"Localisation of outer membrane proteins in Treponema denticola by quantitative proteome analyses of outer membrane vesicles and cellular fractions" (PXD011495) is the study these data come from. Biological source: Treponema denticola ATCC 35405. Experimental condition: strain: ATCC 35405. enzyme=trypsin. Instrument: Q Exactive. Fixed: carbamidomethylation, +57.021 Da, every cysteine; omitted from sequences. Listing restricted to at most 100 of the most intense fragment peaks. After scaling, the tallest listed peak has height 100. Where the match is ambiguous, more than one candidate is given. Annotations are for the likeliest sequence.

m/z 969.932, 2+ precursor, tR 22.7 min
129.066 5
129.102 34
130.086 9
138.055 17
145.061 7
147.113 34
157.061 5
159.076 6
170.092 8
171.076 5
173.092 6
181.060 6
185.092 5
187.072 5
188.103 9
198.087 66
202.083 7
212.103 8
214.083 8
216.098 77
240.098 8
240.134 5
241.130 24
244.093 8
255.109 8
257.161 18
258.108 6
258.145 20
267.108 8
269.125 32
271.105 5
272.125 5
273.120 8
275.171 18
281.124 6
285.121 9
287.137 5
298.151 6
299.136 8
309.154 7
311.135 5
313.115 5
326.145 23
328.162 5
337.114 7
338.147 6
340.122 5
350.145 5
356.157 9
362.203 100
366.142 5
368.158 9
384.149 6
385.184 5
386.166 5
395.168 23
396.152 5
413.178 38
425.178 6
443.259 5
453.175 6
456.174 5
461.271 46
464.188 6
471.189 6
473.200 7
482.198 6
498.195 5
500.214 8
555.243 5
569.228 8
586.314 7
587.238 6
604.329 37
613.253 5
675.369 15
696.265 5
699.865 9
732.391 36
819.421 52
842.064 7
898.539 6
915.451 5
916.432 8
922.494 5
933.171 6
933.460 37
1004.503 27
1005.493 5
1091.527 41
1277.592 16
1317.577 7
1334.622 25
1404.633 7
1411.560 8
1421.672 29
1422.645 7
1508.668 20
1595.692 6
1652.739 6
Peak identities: 147.113 [y1]; 275.171 [y2]; 362.203 [y3]; 461.271 [y4]; 604.329 [y5]; 675.369 [y6]; 732.391 [y7]; 819.421 [y8]; 933.460 [y9]; 1004.503 [y10]; 1091.527 [y11]; 1277.592 [y13]; 1334.622 [y14]; 1421.672 [y15]; 1508.668 [y16]; 1595.692 [y17]; 1652.739 [y18]; 216.098 [b3]; 287.137 [b4]; 129.102 [y1-H2O]; 130.086 [y1-NH3]; 257.161 [y2-H2O]; 258.145 [y2-NH3]; 443.259 [y4-H2O]; 586.314 [y5-H2O]; 915.451 [y9-H2O]; 916.432 [y9-NH3]; 1317.577 [y14-NH3]; 1404.633 [y15-NH3]; 198.087 [b3-H2O]; 269.125 [b4-H2O]; 326.145 [b5-H2O]; 413.178 [b6-H2O]; 500.214 [b7-H2O]; 587.238 [b8-H2O]; 188.103 [a3]; 129.066 [int(AG)]; 145.061 [int(GS)]; 159.076 [int(GT)]; 173.092 [int(TA)]; 187.072 [int(GE)]; 202.083 [int(NS)]; 244.093 [int(GGE)]; 255.109 [int(SAN-H2O)]; 272.125 [int(GAE[Methyl])]; 273.120 [int(SAN)]
Match: GGTAGSSSGGESANSGAE[Methyl]VSQK
Certainty: 0.90
Modifications: methylation on E18 | Molecular formula: C74H123N25O36 | Bonds covered: 18 of 21 | From protein: proton-translocating NAD(P)(+) transhydrogenase (pntB, Q73NG4) | Residues: 489-510 | Neutral mass: 1937.849 Da